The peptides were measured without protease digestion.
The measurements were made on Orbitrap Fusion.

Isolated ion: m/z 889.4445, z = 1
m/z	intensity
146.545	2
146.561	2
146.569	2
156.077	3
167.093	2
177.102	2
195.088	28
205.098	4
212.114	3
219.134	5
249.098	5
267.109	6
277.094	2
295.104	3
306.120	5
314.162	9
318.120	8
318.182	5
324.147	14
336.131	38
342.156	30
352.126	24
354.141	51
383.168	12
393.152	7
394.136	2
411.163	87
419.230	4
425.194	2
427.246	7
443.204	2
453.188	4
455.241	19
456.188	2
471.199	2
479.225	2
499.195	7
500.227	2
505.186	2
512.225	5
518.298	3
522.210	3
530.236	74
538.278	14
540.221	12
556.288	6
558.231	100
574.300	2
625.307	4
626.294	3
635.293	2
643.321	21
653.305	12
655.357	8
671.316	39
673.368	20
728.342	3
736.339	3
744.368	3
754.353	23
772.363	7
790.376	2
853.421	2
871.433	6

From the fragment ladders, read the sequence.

For the precursor at m/z 889.4445 in charge state 1+, the neutral mass is 888.437 Da.

From the N-terminus, the b series, with one proton (1.007) as its origin:
b ion 354.141: +353.134 = a gap, not read here
b ion 411.163: +57.022 = G
b ion 558.231: +147.068 = F
b ion 671.316: +113.085 = L/I
b ion 772.363: +101.047 = T
Last b ion to MH+ minus water: 99.07 = V

From these steps alone: [353.134 Da]GFLTV. L = Leu or Ile.

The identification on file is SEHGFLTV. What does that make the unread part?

353.134 = SEH (calculated 353.134)
The peptide's calculated mass is 888.434 Da.

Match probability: 0.99
Fragment ions: 167.09 -> int(HG-CO), 177.10 -> int(GF-CO), 195.09 -> int(HG), 205.10 -> int(GF), 219.13 -> y2, 249.10 -> int(EH-H2O), 267.11 -> int(EH), 318.18 -> int(GFL), 342.16 -> int(HGF), 354.14 -> b3, 383.17 -> a4, 393.15 -> b4-H2O, 411.16 -> b4, 419.23 -> int(GFLT), 455.24 -> int(HGFL), 471.20 -> int(EHGF), 518.30 -> y5-H2O, 530.24 -> a5, 540.22 -> b5-H2O, 558.23 -> b5, 643.32 -> a6, 653.31 -> b6-H2O, 655.36 -> y6-H2O, 671.32 -> b6, 673.37 -> y6, 744.37 -> a7, 754.35 -> b7-H2O, 772.36 -> b7, 871.43 -> precursor-H2O